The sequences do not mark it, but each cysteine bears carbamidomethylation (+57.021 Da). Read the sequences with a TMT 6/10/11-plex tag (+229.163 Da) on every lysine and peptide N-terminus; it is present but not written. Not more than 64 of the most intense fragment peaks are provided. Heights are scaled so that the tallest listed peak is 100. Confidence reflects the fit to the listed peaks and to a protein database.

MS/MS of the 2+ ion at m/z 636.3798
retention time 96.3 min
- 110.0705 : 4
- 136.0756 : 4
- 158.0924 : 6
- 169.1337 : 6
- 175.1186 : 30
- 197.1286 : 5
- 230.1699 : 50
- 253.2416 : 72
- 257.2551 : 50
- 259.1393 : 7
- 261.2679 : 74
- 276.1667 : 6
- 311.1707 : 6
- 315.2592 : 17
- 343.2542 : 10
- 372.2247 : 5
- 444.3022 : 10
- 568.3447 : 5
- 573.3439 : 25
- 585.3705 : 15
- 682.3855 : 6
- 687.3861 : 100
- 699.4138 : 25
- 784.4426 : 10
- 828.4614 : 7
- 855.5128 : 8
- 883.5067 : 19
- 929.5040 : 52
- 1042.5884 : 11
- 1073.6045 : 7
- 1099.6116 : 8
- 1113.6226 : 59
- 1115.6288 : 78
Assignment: ITENPVLTR
Chance of being right: 0.99
Alternative assignments: none found
Chemical formula: C53[13C]4H99N14[15N]O17 | Matched intensity: 54% | Cleavages seen: 8 of 8 | From protein: LEM domain-containing protein (MGAL_10B036253, A0A8B6C2F3) | Protein's organism: Mytilus galloprovincialis | Measured neutral mass: 1270.745 Da | Order taken from the database: none
Peak labels: 158.0924 [y1-NH3] | 169.1337 [int PV-CO] | 175.1186 [y1] | 197.1286 [int PV] | 230.1699 [tag ion] | 259.1393 [y2-NH3] | 276.1667 [y2] | 311.1707 [int NPV] | 315.2592 [a1] | 343.2542 [b1] | 372.2247 [y3-NH3] | 444.3022 [b2] | 568.3447 [y5-NH3] | 573.3439 [b3] | 585.3705 [y5] | 682.3855 [y6-NH3] | 687.3861 [b4] | 699.4138 [y6] | 784.4426 [b5] | 828.4614 [y7] | 855.5128 [a6] | 883.5067 [b6] | 929.5040 [y8]

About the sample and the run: Sample species: Mytilus galloprovincialis. Conditions of this sample: run type: fraction series; material: gills; mixed conditions: control, solvent control (acetone) and TDCPP 10 µg/L at 7 and 28 days; extract: high pH reversed-phase peptide fraction; fraction: fraction 5. enzyme=trypsin. The measurements were made on LTQ Orbitrap Elite.